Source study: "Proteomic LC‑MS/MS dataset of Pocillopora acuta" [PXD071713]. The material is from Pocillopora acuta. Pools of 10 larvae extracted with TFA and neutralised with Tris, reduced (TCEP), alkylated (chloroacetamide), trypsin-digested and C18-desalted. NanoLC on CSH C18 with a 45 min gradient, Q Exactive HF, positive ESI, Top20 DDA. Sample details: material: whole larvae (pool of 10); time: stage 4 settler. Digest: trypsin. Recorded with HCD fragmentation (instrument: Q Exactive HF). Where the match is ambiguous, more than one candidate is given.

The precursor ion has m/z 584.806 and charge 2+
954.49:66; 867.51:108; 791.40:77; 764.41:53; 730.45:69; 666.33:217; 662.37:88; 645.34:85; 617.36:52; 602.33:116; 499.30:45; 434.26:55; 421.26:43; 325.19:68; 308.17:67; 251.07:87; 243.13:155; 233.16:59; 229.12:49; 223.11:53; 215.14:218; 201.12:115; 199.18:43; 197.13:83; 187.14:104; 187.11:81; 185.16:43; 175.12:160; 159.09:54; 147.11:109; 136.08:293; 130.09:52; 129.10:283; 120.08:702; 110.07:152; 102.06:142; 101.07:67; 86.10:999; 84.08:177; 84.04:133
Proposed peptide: ELFLPFM[+15.9949]QK, 90%
Modifications: oxidation on M7; Formula: C56H85N11O14S; Monoisotopic mass: 1167.5998 Da; Share of listed intensity explained: 60%; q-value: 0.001; Protein match: Guanine nucleotide exchange factor MSS4 (pdam_00015798, A0A3M6UBU9); Position in protein: 35-43; Precursor neutral mass: 1167.597 Da
Annotated peaks:
954.49:66 (?); 867.51:108 (?); 791.40:77 (?); 764.41:53 (?); 730.45:69 (?); 666.33:217 (y5); 662.37:88 (?); 645.34:85 (?); 617.36:52 (?); 602.33:116 (y5-64); 499.30:45 (?); 434.26:55 (?); 421.26:43 (?); 325.19:68 (?); 308.17:67 (?); 251.07:87 (?); 243.13:155 (b2); 233.16:59 (?); 229.12:49 (?); 223.11:53 (?); 215.14:218 (a2); 201.12:115 (?); 199.18:43 (?); 197.13:83 (?); 187.14:104 (?); 187.11:81 (?); 185.16:43 (?); 175.12:160 (?); 159.09:54 (?); 147.11:109 (y1); 136.08:293 (?); 130.09:52 (y1-17); 129.10:283 (y1-18); 120.08:702 (immonium F); 110.07:152 (?); 102.06:142 (a1); 101.07:67 (immonium Q); 86.10:999 (immonium L/I); 84.08:177 (immonium K-17); 84.04:133 (immonium E-18)
Looks chimeric with: GHLILTLDVEYNPIR/3 at m/z 584.99, with y1 175.12, b3 308.17, b4 421.26, y4 499.30, y6 791.40